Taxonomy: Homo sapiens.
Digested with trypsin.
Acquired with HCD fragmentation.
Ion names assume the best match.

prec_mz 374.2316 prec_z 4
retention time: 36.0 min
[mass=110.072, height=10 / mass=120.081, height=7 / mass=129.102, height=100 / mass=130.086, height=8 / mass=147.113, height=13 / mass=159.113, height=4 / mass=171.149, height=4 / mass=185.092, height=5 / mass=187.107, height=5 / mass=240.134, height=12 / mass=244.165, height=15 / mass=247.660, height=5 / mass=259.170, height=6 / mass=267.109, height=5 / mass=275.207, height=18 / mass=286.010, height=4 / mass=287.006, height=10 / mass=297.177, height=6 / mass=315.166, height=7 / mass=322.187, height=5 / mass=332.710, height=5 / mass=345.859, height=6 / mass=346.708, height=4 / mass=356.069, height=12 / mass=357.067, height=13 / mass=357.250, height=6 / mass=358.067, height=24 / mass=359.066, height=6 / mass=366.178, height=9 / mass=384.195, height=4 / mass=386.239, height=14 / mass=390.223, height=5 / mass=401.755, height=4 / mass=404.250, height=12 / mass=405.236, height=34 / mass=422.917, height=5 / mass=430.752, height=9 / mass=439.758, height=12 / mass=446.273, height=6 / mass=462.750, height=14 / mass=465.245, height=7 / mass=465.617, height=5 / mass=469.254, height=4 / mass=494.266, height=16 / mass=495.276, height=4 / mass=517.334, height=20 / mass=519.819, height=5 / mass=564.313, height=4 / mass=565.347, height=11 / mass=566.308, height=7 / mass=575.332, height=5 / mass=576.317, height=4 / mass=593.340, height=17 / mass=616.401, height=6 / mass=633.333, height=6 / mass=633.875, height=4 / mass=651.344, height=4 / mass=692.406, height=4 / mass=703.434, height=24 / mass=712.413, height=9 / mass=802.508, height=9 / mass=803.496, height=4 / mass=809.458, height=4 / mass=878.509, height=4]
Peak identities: immonium H at 110.072; y1-18 at 129.102; y1-17 at 130.086; y1 at 147.113; y4^2 at 259.170; y2 at 275.207; b5^2 at 297.177; b6^2 at 346.708; internal VEH at 366.178; y3-18 at 386.239; y7^2 at 401.755; y3 at 404.250; y11^3 at 422.917; b8-18^2 at 430.752; b8^2 at 439.758; internal VEHV at 465.245; y12^3 at 465.617; y4 at 517.334; y9^2 at 519.819; a5 at 565.347; b5-18 at 575.332; b5-17 at 576.317; b5 at 593.340; y5 at 616.401; y11^2 at 633.875; b6 at 692.406; y6 at 703.434; y7 at 802.508; b8 at 878.509
Match: VKVEHVVSVLEKK
Estimated probability: 0.99
Alternative assignments: none in contention
Modified residues: none; Formula: C68H120N18O19; Protein: UDP-glucose:glycoprotein glucosyltransferase 1 (UGGT1, Q9NYU2); Observed mass: 1492.897 Da; Residues whose order the peaks leave open: V3-E4